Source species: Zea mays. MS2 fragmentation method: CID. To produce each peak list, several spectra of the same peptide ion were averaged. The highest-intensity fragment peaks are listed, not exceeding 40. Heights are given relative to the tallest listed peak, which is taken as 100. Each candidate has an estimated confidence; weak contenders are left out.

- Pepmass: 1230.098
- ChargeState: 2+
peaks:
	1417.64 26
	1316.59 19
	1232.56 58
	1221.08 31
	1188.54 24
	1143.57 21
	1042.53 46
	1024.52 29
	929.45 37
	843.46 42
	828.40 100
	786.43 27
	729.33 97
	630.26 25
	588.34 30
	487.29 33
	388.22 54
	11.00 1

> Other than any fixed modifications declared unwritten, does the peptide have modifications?
No modification to report.

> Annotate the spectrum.
388.22,y3
487.29,y4
588.34,y5
786.43,y7
843.46,y8
1188.54,y11
1316.59,y12
1417.64,y13
630.26,b7
729.33,b8
828.40,b9
929.45,b10
1042.53,b11
1143.57,b12
1024.52,b11-18
1221.08,prec-18^2

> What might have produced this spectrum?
{"GASEVEGVVTLTQDDDGPTTVNVR": "99%"}

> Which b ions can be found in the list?
b7, b8, b9, b10, b11 and b12.